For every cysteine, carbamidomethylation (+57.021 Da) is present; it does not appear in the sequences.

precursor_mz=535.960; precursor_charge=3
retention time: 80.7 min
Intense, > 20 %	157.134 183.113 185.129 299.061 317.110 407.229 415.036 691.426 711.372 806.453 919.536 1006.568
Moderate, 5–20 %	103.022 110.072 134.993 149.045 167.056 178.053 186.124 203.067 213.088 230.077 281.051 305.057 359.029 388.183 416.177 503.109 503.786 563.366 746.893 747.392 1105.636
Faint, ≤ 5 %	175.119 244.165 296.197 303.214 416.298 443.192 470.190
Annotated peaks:
303.21 → y(2) +RK
416.30 → y(3) +L
563.37 → y(4) +F
691.43 → y(5) +Q
806.45 → y(6) +D
919.54 → y(7) +I
1006.57 → y(8) +S
503.79 → y(8)++
1105.64 → y(9) +V
711.37 → y(12)++ +SDN
746.89 → y(13)++ +A
185.13 → b(2) +LA
157.13 → a(2)
244.17 → a(3)
203.07 → internal-SD
230.08 → internal-DN
317.11 → internal-SDN
416.18 → internal-SDNV
747.39 → y(13)++ 13C
Sequence: LASDNVSIDQFLRK - 99%
Mods: none | Theoretical neutral mass: 1604.8522 Da | Explained intensity: 55% | Taxon: Homo sapiens | Neutral mass: 1604.858 Da | Order taken from the database: S3-N5, R13-K14

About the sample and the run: Organism: Homo sapiens. Recorded for this sample: strain: U2OS; material: cells; method: Q Exactive HF. The peptides result from digestion with trypsin. MS/MS fragmentation: HCD.